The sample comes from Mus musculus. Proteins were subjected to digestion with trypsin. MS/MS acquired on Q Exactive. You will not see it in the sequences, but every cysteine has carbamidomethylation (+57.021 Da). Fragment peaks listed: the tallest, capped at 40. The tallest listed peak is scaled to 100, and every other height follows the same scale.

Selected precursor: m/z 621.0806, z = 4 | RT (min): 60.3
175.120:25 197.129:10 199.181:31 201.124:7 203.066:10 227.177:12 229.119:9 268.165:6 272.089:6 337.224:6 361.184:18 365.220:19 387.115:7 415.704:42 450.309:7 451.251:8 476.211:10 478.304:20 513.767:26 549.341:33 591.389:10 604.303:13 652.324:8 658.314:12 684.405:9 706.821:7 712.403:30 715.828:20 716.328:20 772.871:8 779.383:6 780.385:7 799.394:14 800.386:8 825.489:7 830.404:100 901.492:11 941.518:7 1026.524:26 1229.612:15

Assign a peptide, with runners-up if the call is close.
ILPPGLLAYLDSSDPVPEKDADR (confidence 0.99)

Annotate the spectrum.
175.120 is y1, 197.129 is internal PV, 199.181 is a2, 201.124 is internal LD-CO, 203.066 is internal DS, 227.177 is b2, 229.119 is internal LD, 268.165 is internal PGL, 361.184 is y3, 365.220 is internal LPPG, 415.704 is y7^2, 450.309 is a5, 476.211 is y4, 478.304 is b5, 513.767 is y9^2, 549.341 is internal PPGLLA, 591.389 is b6, 604.303 is y5, 658.314 is y12^2, 706.821 is y13-H2O^2, 715.828 is y13^2, 716.328 is y6-NH3, 830.404 is y7, 1026.524 is y9

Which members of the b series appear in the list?
b2, b5 and b6.

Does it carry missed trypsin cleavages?
Missed cleavage count: 1; located after K19.

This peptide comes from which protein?
DnaJ heat shock protein family (Hsp40) member C13 (Dnajc13, D4AFX7), residues 655 to 677.